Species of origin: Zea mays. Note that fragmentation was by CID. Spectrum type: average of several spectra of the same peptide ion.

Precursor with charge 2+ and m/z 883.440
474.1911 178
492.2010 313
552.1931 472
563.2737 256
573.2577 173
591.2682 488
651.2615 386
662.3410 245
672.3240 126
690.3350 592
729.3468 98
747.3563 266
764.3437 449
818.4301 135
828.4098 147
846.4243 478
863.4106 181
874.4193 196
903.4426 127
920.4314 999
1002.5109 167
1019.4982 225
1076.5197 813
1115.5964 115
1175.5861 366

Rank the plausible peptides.
- YGVGDVVGVGVIVGC(cam)C(cam)R: secure

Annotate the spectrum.
474.1911: b(5)-18, 492.2010: b(5), 552.1931: y(4), 563.2737: a(6), 573.2577: b(6)-18, 591.2682: b(6), 651.2615: y(5), 662.3410: a(7), 672.3240: b(7)-18, 690.3350: b(7), 729.3468: b(8)-18, 747.3563: b(8), 764.3437: y(6), 818.4301: a(9), 828.4098: b(9)-18, 846.4243: b(9), 863.4106: y(7), 874.4193: parent-18^2+, 903.4426: b(10), 920.4314: y(8), 1002.5109: b(11), 1019.4982: y(9), 1076.5197: y(10), 1115.5964: b(12), 1175.5861: y(11)

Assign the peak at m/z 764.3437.
You are looking at y(6) at m/z 764.3437, which corresponds to the last 6 residues (IVGCCR), charge 1+.

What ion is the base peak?
m/z 920.4314: y(8), the last 8 residues (GVIVGCCR), charge 1+.

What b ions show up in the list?
b5, b6, b7, b8, b9, b10, b11 and b12.